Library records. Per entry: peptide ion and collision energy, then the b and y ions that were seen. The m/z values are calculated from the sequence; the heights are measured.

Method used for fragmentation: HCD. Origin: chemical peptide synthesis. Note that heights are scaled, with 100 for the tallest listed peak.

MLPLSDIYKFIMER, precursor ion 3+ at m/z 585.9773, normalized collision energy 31
175.119 7 y1
245.132 15 b2
304.162 1 y2
412.228 2 y6 2+
435.202 7 y3
493.760 2 y7 2+
548.286 11 y4
550.302 6 y8 2+
607.816 3 y9 2+
651.332 32 y10 2+
695.354 19 y5
707.874 20 y11 2+
756.400 100 y12 2+
770.412 1 b7
812.942 5 y13 2+
823.449 10 y6
986.513 11 y7
1099.597 4 y8
1214.624 3 y9
1301.656 7 y10

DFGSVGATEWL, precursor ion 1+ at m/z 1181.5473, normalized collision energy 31
263.103 96 b2
318.181 100 y2
320.124 63 b3
407.156 57 b4
506.225 33 b5
563.246 44 b6
634.283 39 b7
735.331 41 b8

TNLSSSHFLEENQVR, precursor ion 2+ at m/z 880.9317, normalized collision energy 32
175.119 23 y1
216.098 89 b2
274.187 6 y2
329.182 18 b3
416.214 8 b4
516.289 14 y4
586.296 28 y9 2+
629.812 14 y10 2+
645.331 31 y5
673.328 11 y11 2+
716.844 36 y12 2+
727.337 18 b7
773.386 28 y13 2+
774.374 41 y6
830.408 10 y14 2+
874.405 21 b8
887.458 84 y7
987.489 12 b9
1034.526 100 y8
1116.532 8 b10
1171.585 55 y9
1245.575 6 b11
1258.617 45 y10
1345.650 43 y11
1359.618 6 b12
1432.682 51 y12
1545.766 6 y13

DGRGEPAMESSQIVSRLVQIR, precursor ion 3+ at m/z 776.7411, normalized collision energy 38
175.119 100 y1
258.114 4 b5 2+
288.203 12 y2
329.157 5 b3
416.262 3 y3
472.201 5 b9 2+
515.221 20 b5
515.330 3 y4
628.414 7 y5
683.311 15 b7
693.415 12 y12 2+
757.936 8 y13 2+
814.351 6 b8
823.456 9 y14 2+
858.975 8 y15 2+
907.501 64 y16 2+
943.394 5 b9
956.981 6 b18 2+
1000.533 14 y18 2+
1021.010 6 b19 2+

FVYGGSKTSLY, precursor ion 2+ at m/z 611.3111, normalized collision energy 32
182.081 46 y1
247.144 73 b2
295.165 7 y2
410.207 2 b3
611.340 100 y5
698.372 9 y6
755.393 20 y7
812.415 67 y8
927.457 9 b9
975.478 100 y9
1040.541 4 b10
1074.547 5 y10

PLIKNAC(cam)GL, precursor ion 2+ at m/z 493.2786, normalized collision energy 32
132.102 26 y1
189.123 34 y2
211.144 79 b2
319.205 3 b6 2+
324.228 13 b3
349.154 25 y3
399.221 10 b7 2+
420.191 3 y4
427.731 6 b8 2+
452.323 4 b4
534.234 10 y5
566.366 7 b5
637.403 13 b6
662.329 62 y6
775.413 100 y7
797.434 13 b7
854.455 13 b8
888.497 46 y8

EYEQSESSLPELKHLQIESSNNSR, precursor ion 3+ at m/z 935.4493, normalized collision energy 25
876.455 100 y15 2+
906.428 9 y8
932.997 18 y16 2+
976.513 27 y17 2+
1020.029 64 y18 2+
1034.486 9 y9
1084.551 27 y19 2+
1128.067 64 y20 2+
1192.096 18 y21 2+
1256.617 18 y22 2+

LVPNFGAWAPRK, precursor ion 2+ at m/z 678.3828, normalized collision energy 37
147.113 13 y1
213.160 13 b2
303.214 2 y2
310.213 1 b3
393.224 1 y7 2+
400.267 36 y3
466.759 6 y8 2+
471.304 38 y4
523.780 6 y9 2+
572.307 26 y10 2+
657.383 69 y5
728.420 27 y6
785.442 100 y7
932.510 88 y8
1046.553 60 y9
1143.606 74 y10

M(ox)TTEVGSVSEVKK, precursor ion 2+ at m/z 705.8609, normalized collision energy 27
147.113 7 y1
249.090 44 b2
275.208 15 y2
350.138 6 b3
374.276 7 y3
466.774 1 y9 2+
479.181 21 b4
503.319 3 y4
578.249 17 b5
581.819 16 y11 2+
590.351 15 y5
632.343 3 y12 2+
635.271 2 b6
689.419 5 y6
776.451 13 y7
821.371 1 b8
833.473 100 y8
932.541 48 y9
1037.446 2 b10
1061.584 33 y10
1136.514 4 b11
1162.631 43 y11
1263.679 7 y12
1264.609 4 b12

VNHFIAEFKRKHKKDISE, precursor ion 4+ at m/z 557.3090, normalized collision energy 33
148.060 100 y1
214.119 17 b2
235.092 51 y2
348.177 3 y3
351.178 37 b3
360.200 2 y6 2+
423.586 5 y10 3+
428.730 4 y7 2+
472.609 22 y11 3+
492.777 2 y8 2+
498.246 18 b4
515.623 2 y12 3+
539.302 5 y13 3+
570.828 4 y9 2+
576.997 9 y14 3+
591.298 4 y5
611.330 11 b5
626.019 18 y15 3+
627.020 6 b15 3+
634.875 24 y10 2+
664.715 5 b16 3+
671.706 41 y16 3+
682.367 14 b6
693.725 8 b17 3+
708.410 19 y11 2+
709.720 17 y17 3+
719.393 6 y6
772.931 14 y12 2+
808.449 26 y13 2+
811.410 4 b7
864.991 28 y14 2+
938.526 13 y15 2+
940.026 2 b15 2+

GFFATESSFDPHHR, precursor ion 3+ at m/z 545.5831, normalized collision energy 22
175.119 2 y1
205.097 23 b2
273.648 12 y4 2+
312.178 2 y2
352.166 19 b3
423.203 7 b4
448.212 3 y7 2+
491.728 11 y8 2+
524.250 2 b5
546.290 24 y4
556.249 16 y9 2+
606.773 63 y10 2+
642.292 77 y11 2+
661.316 1 y5
715.826 100 y12 2+